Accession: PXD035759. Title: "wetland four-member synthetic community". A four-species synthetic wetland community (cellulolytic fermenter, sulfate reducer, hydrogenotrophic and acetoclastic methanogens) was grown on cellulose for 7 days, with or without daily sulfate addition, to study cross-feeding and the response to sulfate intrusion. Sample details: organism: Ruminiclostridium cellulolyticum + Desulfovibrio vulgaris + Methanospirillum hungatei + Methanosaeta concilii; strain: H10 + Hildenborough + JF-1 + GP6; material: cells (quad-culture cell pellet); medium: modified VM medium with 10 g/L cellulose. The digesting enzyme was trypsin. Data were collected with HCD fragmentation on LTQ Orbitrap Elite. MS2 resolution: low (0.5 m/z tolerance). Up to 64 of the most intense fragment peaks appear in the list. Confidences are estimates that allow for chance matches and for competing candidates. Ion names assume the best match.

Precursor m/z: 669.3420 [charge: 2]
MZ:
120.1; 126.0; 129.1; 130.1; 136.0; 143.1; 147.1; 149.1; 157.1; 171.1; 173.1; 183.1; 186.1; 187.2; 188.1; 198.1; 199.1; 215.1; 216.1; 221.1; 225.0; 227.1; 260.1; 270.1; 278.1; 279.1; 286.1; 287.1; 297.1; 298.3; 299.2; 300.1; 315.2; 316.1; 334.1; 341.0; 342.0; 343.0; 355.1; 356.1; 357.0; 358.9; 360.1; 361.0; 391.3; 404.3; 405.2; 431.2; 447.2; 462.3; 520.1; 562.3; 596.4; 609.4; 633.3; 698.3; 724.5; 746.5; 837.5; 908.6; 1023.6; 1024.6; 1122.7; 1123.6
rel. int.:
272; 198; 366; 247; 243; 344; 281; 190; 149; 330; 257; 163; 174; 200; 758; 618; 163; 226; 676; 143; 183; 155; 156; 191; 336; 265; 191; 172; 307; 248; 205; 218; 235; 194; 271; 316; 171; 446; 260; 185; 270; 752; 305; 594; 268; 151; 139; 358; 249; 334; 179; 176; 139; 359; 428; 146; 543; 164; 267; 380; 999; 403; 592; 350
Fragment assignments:
  147.1 y1 +K
  278.1 y2 +M
  391.3 y3 +I
  462.3 y4 +A
  609.4 y5 +F
  724.5 y6 +D
  837.5 y7 +I
  908.6 y8 +A
  1023.6 y9 +D
  1122.7 y10 +V
  216.1 b2 +NT
  315.2 b3 +V
  129.1 y1-H2O
  198.1 b2-H2O
  297.1 b3-H2O
  596.4 b6-H2O
  188.1 a2
  120.1 immonium F
  1024.6 y9 iso1
  1123.6 y10 iso1
Putative IDs: {"NTVDAIDFAIMK": "high"}
Modifications: none | Molecular formula: C59H96N14O19S | Monoisotopic mass: 1336.6697 Da | Share of listed intensity explained: 44% | Bond coverage: 10 of 11 | Protein: cellulase (Ccel_2017, B8I3M0) | Position in protein: 279-290 | Species: Ruminiclostridium cellulolyticum | Precursor neutral mass: 1336.669 Da | Peptide ends: one end was not made by the enzyme | Residues whose order the peaks leave open: N1-T2